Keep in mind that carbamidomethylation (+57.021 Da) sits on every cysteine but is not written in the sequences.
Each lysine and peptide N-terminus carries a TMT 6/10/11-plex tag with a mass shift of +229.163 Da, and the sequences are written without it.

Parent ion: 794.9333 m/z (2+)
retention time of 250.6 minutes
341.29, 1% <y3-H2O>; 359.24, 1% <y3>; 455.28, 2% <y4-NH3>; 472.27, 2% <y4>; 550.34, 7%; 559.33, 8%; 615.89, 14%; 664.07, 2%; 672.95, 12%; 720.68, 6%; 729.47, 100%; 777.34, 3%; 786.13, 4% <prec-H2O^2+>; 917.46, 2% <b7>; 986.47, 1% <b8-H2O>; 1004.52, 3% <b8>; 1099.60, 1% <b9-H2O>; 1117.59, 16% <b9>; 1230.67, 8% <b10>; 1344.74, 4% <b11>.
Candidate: GLGTDEDSILNLL
Confidence: 99%
Not ruled out: none
Molecular formula: C66[13C]4H118N15[15N]O25
Calculated monoisotopic mass: 1587.8559 Da
Bonds covered: 5 of 12
Species: Rattus norvegicus
Cleavage: one end was not made by the enzyme

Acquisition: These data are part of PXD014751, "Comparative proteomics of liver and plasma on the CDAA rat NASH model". organism=Rattus norvegicus. Recorded for this sample: strain: Han Wistar (RjHan:WI); time: 12 weeks on diet; diet: CDAA and CSAA animals mixed in one TMT plex. Peptides were generated by digestion with trypsin. Spectra from Orbitrap Fusion Lumos, fragmentation method CID. Fragment masses are of low resolution, good to about 0.5 m/z.